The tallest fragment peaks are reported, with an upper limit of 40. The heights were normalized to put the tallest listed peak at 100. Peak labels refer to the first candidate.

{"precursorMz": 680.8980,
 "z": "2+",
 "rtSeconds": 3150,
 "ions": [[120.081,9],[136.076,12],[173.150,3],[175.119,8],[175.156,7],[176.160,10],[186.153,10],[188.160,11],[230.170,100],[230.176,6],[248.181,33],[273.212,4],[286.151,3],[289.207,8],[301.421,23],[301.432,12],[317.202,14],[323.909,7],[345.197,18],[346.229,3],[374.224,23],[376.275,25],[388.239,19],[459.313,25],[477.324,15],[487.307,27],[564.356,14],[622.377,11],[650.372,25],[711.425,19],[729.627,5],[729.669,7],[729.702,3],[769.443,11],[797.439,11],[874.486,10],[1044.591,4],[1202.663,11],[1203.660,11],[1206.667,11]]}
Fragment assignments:
mz,ion
376.275,y1 +K(tmt)
477.324,y2 +T
564.356,y3 +S
711.425,y4 +F
874.486,y5 +Y
1044.591,y7 +GL
317.202,b1 +(tmt)-S
374.224,b2 +G
487.307,b3 +L
650.372,b4 +Y
797.439,b5 +F
289.207,a1
346.229,a2
459.313,a3
622.377,a4
769.443,a5
120.081,imm F
136.076,imm Y
230.170,cleaved tag
First choice: (tmt)-SGLYFSTK(tmt) - confident, 99%
Mods: a TMT 6/10/11-plex tag on the N-terminus and a TMT 6/10/11-plex tag on K8
Chemical formula: C58[13C]8H103N11[15N]2O17
Monoisotopic mass: 1359.7804 Da
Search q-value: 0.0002
Protein match: Growth factor receptor-bound protein 14 (Grb14, Q9JLM9)
Observed mass: 1359.781 Da
Residues the ladder does not order: none

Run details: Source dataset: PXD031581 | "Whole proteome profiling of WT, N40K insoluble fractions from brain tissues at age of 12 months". Source species: Mus musculus. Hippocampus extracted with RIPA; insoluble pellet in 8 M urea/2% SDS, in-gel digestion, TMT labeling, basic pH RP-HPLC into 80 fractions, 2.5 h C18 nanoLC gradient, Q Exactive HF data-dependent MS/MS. Recorded for this sample: run type: fraction series; material: hippocampus; time: 12 months of age; extract: RIPA-insoluble fraction (8 M urea, 2% SDS); tmt mix: wild type and N40K transgenic; fraction: 28. The proteins underwent trypsin digestion. Acquired on Q Exactive HF with HCD.